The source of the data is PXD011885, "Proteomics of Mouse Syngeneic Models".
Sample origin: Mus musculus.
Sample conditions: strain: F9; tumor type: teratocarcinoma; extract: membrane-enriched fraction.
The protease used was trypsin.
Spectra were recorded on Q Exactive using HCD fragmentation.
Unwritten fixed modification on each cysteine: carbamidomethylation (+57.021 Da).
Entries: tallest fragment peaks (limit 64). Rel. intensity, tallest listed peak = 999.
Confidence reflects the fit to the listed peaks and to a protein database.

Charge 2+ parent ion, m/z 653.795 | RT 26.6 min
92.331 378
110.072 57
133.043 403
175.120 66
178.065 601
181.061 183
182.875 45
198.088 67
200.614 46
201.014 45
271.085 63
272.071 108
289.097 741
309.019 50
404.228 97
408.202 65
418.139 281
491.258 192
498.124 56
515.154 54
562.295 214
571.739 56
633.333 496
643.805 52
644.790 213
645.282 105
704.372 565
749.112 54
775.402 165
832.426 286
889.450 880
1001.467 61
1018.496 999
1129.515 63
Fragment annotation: 175.120 = y1 +R; 404.228 = y3 +TQ; 491.258 = y4 +S; 562.295 = y5 +A; 633.333 = y6 +A; 704.372 = y7 +A; 775.402 = y8 +A; 832.426 = y9 +G; 889.450 = y10 +G; 1018.496 = y11 +E; 289.097 = b2 +CQ; 418.139 = b3 +E; 408.202 = y9-NH3 2+; 1001.467 = y11-NH3; 1129.515 = y12-NH3; 271.085 = b2-H2O; 272.071 = b2-NH3; 515.154 = b5-NH3; 133.043 = a1; 644.790 = parent-H2O 2+; 645.282 = parent-NH3 2+
Top candidate: CQEGGAAAASTQR
Probability correct: 0.99
Modifications: only the fixed ones | Protein: LINE-1 type transposase domain-containing protein 1 (L1td1, Q587J6) | Measured neutral mass: 1305.575 Da